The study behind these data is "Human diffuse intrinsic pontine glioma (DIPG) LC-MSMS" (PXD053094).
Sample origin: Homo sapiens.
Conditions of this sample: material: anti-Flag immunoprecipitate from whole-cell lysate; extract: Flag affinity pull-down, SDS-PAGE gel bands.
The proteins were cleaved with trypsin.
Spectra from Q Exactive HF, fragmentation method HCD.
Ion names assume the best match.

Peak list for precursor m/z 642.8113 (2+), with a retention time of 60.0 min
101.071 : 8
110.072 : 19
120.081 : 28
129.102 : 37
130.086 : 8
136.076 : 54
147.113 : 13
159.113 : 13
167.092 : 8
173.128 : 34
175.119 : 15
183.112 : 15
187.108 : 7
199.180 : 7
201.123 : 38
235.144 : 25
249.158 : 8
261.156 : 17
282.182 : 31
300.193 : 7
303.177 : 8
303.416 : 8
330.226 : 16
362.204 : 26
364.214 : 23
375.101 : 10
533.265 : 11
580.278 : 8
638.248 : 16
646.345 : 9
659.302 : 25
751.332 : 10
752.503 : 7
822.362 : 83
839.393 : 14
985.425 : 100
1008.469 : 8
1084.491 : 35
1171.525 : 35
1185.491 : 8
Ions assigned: 147.11: y1 +K; 261.16: y3 +GG; 362.20: y4 +T; 659.30: y7 +N[-17.0265]EA; 822.36: y8 +Y; 985.43: y9 +Y; 1084.49: y10 +V; 1171.53: y11 +S; 201.12: b2 +IS; 300.19: b3 +V; 129.10: y1-H2O; 130.09: y1-NH3; 187.11: y2-NH3; 183.11: b2-H2O; 282.18: b3-H2O; 173.13: a2; 136.08: immonium Y
Top hit: ISVYYN[-17.0265]EATGGK - moderate
Precursor neutral mass: 1283.608 Da